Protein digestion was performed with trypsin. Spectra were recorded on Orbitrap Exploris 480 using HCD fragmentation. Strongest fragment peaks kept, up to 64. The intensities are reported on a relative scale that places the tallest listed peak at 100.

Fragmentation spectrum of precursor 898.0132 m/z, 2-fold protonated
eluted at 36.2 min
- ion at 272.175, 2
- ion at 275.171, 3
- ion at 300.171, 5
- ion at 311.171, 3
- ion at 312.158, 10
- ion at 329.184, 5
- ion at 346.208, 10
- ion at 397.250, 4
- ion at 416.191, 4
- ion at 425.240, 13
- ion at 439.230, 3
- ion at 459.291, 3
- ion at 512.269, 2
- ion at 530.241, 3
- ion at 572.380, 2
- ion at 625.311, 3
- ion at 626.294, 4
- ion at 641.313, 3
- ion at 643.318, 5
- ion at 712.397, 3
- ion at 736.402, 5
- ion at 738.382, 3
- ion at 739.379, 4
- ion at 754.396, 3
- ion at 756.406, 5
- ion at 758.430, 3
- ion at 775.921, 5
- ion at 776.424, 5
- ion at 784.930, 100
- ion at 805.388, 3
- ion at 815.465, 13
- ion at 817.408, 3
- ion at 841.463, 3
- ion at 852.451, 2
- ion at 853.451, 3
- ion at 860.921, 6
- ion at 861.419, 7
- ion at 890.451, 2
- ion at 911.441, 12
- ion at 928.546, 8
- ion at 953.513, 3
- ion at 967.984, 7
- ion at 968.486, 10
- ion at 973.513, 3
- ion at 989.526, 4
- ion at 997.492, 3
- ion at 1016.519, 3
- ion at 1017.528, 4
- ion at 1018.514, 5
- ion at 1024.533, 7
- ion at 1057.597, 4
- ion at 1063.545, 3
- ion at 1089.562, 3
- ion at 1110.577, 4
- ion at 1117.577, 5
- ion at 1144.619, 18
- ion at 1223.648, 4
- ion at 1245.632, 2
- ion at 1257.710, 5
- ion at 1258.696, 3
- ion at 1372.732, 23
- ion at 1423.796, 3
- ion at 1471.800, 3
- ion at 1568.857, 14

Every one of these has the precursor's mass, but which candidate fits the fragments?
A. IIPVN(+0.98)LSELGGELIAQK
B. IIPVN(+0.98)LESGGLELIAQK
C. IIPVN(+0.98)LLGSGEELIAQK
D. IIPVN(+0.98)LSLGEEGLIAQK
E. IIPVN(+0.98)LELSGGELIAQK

Best fit: A

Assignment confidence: 0.99
What each peak is:
275.171 y_2
346.208 y_3
459.291 y_4
572.380 y_5
758.430 y_7
815.465 y_8
928.546 y_9
1057.597 y_10
1144.619 y_11
1257.710 y_12
1372.732 y_13
1471.800 y_14
736.402 y_14 2+
1568.857 y_15
784.930 y_15 2+
841.463 y_16 2+
1223.648 b_12
329.184 y_3-NH3
775.921 y_15-H2O 2+
776.424 y_15-NH3 2+
312.158 int PVN(+0.98)
425.240 int IPVN(+0.98)
512.269 int PVN(+0.98)LS
641.313 int PVN(+0.98)LSE